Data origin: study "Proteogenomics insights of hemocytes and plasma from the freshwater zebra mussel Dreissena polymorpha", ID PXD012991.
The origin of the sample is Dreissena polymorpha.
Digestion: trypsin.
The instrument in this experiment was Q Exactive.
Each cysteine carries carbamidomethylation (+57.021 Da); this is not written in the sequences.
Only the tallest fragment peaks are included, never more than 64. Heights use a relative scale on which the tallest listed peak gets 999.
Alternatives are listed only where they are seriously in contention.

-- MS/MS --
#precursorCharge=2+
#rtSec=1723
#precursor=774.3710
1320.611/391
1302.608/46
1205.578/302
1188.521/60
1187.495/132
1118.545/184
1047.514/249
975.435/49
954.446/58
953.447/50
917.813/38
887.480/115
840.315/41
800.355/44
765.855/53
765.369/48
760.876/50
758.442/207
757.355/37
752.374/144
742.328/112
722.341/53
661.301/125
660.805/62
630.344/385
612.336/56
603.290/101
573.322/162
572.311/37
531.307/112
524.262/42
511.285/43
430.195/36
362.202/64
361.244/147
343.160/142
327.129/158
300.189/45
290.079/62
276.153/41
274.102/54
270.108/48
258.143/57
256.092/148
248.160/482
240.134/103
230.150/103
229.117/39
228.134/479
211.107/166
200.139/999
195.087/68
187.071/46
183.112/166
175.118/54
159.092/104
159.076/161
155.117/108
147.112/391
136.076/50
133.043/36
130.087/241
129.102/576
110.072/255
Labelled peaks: 147.11 [y1 +K]; 248.16 [y2 +T]; 361.24 [y3 +I]; 573.32 [y5 +PD]; 630.34 [y6 +G]; 758.44 [y7 +K]; 887.48 [y8 +E]; 1047.51 [y9 +C]; 524.26 [y9^2]; 1118.55 [y10 +A]; 1205.58 [y11 +S]; 603.29 [y11^2]; 1320.61 [y12 +D]; 660.81 [y12^2]; 228.13 [b2 +NL]; 343.16 [b3 +D]; 430.20 [b4 +S]; 1187.50 [b11]; 129.10 [y1-H2O]; 130.09 [y1-NH3]; 230.15 [y2-H2O]; 612.34 [y6-H2O]; 1302.61 [y12-H2O]; 211.11 [b2-NH3]; 200.14 [a2]; 765.37 [precursor-H2O^2]; 765.86 [precursor-NH3^2]; 159.08 [internal SA]; 229.12 [internal LD]; 240.13 [internal EK-H2O]; 256.09 [internal DSA-H2O]; 258.14 [internal EK]; 270.11 [internal GPD]; 274.10 [internal DSA]; 290.08 [internal CE]; 133.04 [immonium C(cam)]
Sequence: NLDSACEKGPDITK
Est. probability: 99%
Runners-up: none in contention
Chemical formula: C63H106N18O25S
Monoisotopic mass: 1546.7297 Da
Mass error: -1.5 ppm
Cleavages seen: 11 of 13
Stretches of unproven order: N1-L2, P10-D11